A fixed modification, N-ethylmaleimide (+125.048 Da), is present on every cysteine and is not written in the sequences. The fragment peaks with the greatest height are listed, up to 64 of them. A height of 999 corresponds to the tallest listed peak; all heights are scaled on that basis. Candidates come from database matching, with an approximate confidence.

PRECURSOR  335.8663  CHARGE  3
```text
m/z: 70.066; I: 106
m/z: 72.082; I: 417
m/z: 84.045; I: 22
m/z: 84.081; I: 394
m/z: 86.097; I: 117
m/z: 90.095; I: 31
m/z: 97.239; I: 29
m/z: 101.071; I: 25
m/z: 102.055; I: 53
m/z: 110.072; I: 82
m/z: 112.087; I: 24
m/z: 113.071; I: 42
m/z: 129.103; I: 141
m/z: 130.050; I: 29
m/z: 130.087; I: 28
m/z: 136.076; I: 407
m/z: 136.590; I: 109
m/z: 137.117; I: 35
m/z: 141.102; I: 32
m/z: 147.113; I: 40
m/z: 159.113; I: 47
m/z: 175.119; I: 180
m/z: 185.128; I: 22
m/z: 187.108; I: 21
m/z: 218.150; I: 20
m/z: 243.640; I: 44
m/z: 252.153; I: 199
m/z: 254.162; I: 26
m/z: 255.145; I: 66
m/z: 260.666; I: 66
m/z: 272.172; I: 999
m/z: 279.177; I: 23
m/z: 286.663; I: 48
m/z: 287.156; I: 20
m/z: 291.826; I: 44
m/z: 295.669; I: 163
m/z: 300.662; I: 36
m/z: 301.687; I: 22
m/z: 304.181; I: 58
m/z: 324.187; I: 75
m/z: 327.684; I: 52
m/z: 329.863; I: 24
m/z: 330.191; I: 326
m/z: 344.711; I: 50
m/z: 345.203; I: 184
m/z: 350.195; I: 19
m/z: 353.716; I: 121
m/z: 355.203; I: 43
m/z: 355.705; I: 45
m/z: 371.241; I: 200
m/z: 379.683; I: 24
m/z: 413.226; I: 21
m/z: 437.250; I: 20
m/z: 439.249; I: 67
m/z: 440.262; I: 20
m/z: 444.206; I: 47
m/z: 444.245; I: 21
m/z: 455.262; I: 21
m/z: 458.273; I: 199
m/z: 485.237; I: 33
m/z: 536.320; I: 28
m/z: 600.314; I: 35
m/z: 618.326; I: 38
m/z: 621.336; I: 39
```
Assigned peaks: 175.119 -> y1 +R | 272.172 -> y2 +P | 136.590 -> y2++ | 371.241 -> y3 +V | 458.273 -> y4 +S | 621.336 -> y5 +Y | 439.249 -> y7++ +KQ | 129.103 -> b2++ +KK | 254.162 -> y2-H2O | 255.145 -> y2-NH3 | 440.262 -> y4-H2O | 618.326 -> b5-NH3 | 329.863 -> p-H2O+++ | 330.191 -> p-NH3+++ | 159.113 -> internal SV-CO | 187.108 -> internal SV | 70.066 -> P immonium | 72.082 -> V immonium | 84.045 -> Q-NH3 immonium | 84.081 -> K-NH3 immonium | 101.071 -> Q immonium | 112.087 -> R-NH3 immonium | 136.076 -> Y immonium
Call: KKQYSVPR - 0.99
Chemical formula: C45H76N14O12
Monoisotopic mass: 1004.5767 Da
Error: +0.4 ppm
Backbone bonds with an ion: 7 of 7
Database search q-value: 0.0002
Source protein: Protein ROP (Rop, Q07327)
Position in protein: 465-472
Organism: Drosophila melanogaster

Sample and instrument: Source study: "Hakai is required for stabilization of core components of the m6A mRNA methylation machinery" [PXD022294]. Taxonomy: Drosophila melanogaster. Sample details: strain: S2R+; material: cells; silac mix: Hakai knockdown (heavy) vs lacZ control knockdown (light), forward. The digest was prepared with trypsin. How were the spectra acquired? On Q Exactive Plus, using HCD.